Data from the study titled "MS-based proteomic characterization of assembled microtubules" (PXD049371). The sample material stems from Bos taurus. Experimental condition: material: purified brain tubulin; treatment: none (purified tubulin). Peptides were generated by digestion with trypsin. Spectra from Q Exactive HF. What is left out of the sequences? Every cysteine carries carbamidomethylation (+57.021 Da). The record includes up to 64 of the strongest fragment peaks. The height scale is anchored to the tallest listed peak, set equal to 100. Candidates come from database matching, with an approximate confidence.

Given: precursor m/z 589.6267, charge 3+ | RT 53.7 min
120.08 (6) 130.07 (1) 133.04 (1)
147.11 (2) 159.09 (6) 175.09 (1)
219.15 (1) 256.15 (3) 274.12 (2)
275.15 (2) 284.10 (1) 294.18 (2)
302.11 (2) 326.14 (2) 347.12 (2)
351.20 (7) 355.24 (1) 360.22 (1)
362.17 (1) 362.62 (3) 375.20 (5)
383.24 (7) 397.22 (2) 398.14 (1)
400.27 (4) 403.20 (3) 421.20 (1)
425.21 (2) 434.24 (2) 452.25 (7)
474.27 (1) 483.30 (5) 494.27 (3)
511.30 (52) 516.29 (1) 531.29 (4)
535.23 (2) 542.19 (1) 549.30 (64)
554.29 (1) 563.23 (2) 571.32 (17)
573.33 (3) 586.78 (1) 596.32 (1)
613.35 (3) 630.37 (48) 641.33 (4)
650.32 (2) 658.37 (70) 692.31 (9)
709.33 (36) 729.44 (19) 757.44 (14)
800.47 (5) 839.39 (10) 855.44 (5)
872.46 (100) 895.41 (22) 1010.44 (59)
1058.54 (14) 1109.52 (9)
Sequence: [Delta:H(2)C(2)]-RSIQFVDWCPTGFK
Confidence: leaning
Measured neutral mass: 1765.858 Da
Ions assigned: 120.08 is Imm-F; 133.04 is Imm-C(cam); 147.11 is y1; 159.09 is Imm-W; 274.12 is int. DW-CO; 275.15 is y5^2; 294.18 is y2; 302.11 is int. DW; 347.12 is int. WC; 351.20 is y3; 355.24 is a3; 362.17 is int. FVD; 375.20 is int. QFV; 383.24 is b3; 403.20 is int. PTGF; 434.24 is y4-H2O; 452.25 is y4; 483.30 is a4; 494.27 is b4-NH3; 511.30 is b4; 531.29 is y5-H2O; 549.30 is y5; 630.37 is a5; 641.33 is b5-NH3; 658.37 is b5; 692.31 is y6-NH3; 709.33 is y6; 729.44 is a6; 757.44 is b6; 855.44 is b7-NH3; 872.46 is b7; 895.41 is y7; 1010.44 is y8; 1058.54 is b8; 1109.52 is y9